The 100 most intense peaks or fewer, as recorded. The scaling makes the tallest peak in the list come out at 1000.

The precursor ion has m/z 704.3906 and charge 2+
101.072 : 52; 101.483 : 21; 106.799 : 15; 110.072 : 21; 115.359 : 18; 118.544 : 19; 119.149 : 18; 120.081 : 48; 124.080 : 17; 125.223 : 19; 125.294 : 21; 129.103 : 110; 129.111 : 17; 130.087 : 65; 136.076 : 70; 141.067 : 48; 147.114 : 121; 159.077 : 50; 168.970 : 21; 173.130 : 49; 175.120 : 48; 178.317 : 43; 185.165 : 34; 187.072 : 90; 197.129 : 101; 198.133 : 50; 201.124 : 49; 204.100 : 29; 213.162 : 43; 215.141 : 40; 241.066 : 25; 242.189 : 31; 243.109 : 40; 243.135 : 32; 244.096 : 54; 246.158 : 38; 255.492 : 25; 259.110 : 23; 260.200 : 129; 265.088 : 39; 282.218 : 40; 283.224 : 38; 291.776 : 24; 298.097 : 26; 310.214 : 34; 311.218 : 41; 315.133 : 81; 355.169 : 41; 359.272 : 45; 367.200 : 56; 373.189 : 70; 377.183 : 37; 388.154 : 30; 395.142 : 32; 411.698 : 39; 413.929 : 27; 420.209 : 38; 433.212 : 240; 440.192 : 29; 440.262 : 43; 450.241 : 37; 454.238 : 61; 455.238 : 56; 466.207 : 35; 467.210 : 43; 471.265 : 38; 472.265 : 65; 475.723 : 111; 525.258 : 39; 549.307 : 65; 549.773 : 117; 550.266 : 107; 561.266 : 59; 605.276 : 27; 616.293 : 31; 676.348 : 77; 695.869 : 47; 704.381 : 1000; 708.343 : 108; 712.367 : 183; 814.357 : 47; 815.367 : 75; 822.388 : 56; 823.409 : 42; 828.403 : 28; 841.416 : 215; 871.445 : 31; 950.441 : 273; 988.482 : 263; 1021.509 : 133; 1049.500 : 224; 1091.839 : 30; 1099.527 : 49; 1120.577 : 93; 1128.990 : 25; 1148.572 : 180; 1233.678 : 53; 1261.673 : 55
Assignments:
y1 +K 147.114
y2 +L 260.200
y3 +V 359.272
b3 +RTN[+0.9840] 373.189
b5 +ST 561.266
b6 +F 708.343
b7 +N 822.388
b7²⁺ 411.698
b8 +Q 950.441
b8²⁺ 475.723
b9 +V 1049.500
b9²⁺ 525.258
b10 +V 1148.572
b11 +L 1261.673
y1-H2O 129.103
y1-NH3 130.087
y2-H2O 242.189
y11-H2O 1233.678
b3-H2O 355.169
b8-NH3²⁺ 467.210
a1 129.111
parent-NH3²⁺ 695.869
immonium Q 101.072
immonium F 120.081
Peptide: RTN[+0.9840]STFNQVVLK (high, 95%)
Molecular formula: C61H102N18O20
Precursor mass error: +10.6 ppm
Bonds covered: 8 of 11
Protein: Large ribosomal subunit protein eL18 (RPL18, Q07020)
Position in protein: 38-49
Taxon: Homo sapiens
Measured neutral mass: 1406.767 Da

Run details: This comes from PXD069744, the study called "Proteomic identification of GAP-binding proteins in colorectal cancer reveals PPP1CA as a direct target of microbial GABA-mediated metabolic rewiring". Source species: Homo sapiens. Sample conditions: strain: RKO; material: cell lysate; health: colorectal cancer; treatment: glyceraldehyde 3-phosphate. The peptides result from digestion with trypsin. Acquisition: HCD on Orbitrap Fusion Lumos.